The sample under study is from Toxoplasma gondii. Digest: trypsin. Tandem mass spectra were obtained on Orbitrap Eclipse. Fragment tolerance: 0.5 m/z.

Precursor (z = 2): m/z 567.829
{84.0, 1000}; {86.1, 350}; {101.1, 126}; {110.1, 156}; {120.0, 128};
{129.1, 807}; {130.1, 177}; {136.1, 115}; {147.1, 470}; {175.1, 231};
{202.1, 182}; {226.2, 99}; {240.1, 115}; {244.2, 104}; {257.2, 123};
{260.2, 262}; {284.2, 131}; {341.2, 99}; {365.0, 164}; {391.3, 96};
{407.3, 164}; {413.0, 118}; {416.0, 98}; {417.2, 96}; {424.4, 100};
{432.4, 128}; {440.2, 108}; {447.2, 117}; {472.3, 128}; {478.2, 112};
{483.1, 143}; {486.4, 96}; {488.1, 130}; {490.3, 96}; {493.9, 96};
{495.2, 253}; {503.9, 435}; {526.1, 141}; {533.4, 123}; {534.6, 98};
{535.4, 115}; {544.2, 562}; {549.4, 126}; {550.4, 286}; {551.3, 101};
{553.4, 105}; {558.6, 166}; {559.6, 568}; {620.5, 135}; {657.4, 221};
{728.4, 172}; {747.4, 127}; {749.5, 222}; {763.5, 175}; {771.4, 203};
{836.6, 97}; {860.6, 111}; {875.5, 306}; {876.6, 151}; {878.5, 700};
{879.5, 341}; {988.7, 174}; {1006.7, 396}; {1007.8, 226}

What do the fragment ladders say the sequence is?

The uncharged mass of the precursor at m/z 567.829 (2+) is 1133.643 Da.

The y ladder begins at 19.018 (water plus a proton) and is read from the C-terminus:
y1 147.1: +128.1 = K/Q
y2 260.2: +113.1 = L/I
y3 407.3: +147.1 = F
y4 478.2: +70.9 = A
y5 549.4: +71.2 = A
y6 620.5: +71.1 = A
y7 749.5: +129.0 = E
y8 878.5: +129.0 = E
y9 1006.7: +128.2 = K/Q
Difference between MH+ and the last y ion: 128.0 = K/Q

The b ladder begins at 1.007 (a proton) and is read from the N-terminus:
b2 257.2: +256.2 = possibly K/Q + K/Q
b 657.4: +400.2 = residues not identified by this step
b 728.4: +71.0 = A
b 875.5: +147.1 = F
b 988.7: +113.2 = L/I
Taking water and the last b ion from MH+ leaves 127.9 = K/Q

The peptide assignment is KKEEAAAFLK, for which the calculated mass is 1133.644 Da. These steps cannot tell L from I or K from Q.

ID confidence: secure
Marked peaks: 86.1 imm(L/I) | 101.1 a1 | 120.0 imm(F) | 147.1 y1 | 240.1 b2-NH3 | 257.2 b2 | 260.2 y2 | 407.3 y3 | 478.2 y4 | 503.9 y9++ | 549.4 y5 | 620.5 y6 | 657.4 b6 | 728.4 b7 | 749.5 y7 | 875.5 b8 | 876.6 b8 13C | 878.5 y8 | 879.5 y8 13C | 988.7 b9 | 1006.7 y9 | 1007.8 y9 13C